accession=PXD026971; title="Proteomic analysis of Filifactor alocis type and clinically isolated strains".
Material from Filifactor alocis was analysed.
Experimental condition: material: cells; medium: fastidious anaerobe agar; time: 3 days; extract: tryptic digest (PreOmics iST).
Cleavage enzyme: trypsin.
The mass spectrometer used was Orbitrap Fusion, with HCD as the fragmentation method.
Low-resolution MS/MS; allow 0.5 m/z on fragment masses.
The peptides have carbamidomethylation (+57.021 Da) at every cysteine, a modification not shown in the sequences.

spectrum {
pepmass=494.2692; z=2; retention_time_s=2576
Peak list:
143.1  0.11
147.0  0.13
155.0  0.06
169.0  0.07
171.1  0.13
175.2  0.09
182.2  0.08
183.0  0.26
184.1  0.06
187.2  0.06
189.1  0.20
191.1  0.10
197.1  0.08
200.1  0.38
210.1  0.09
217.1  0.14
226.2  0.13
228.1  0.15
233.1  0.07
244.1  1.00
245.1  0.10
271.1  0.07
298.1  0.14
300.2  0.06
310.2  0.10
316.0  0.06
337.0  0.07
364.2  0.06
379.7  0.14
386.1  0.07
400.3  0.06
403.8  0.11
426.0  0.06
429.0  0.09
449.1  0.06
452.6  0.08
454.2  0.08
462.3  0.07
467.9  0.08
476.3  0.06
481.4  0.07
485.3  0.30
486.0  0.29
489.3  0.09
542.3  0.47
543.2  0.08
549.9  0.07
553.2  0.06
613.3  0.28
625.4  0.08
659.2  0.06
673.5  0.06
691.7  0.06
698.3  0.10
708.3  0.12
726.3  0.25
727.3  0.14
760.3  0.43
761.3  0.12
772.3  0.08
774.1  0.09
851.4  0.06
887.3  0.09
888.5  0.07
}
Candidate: QVSMGAGIPK
Posterior probability: 99%
Other possibilities: none
Modified residues: none | Molecular formula: C42H74N12O13S | Monoisotopic mass: 986.5219 Da | Precursor error: +2.0 ppm | Bond coverage: 4 of 9 | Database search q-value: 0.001 | From protein: Acetyl-CoA acetyltransferase (HMPREF0389_00745, D6GPX2) | Location: 68-77 | Residues the ladder does not order: Q1-V2, S3-M4, G5-I8
Ions assigned: 147.0 -> y1+ | 200.1 -> a2+ | 210.1 -> b2-H2O+ | 226.2 -> y2-H2O+ | 228.1 -> b2+ | 244.1 -> y2+ | 298.1 -> b3-NH3+ | 542.3 -> y6+ | 543.2 -> y6+ iso1 | 613.3 -> b7-H2O+ | 726.3 -> b8-H2O+ | 760.3 -> y8+ | 761.3 -> y8+ iso1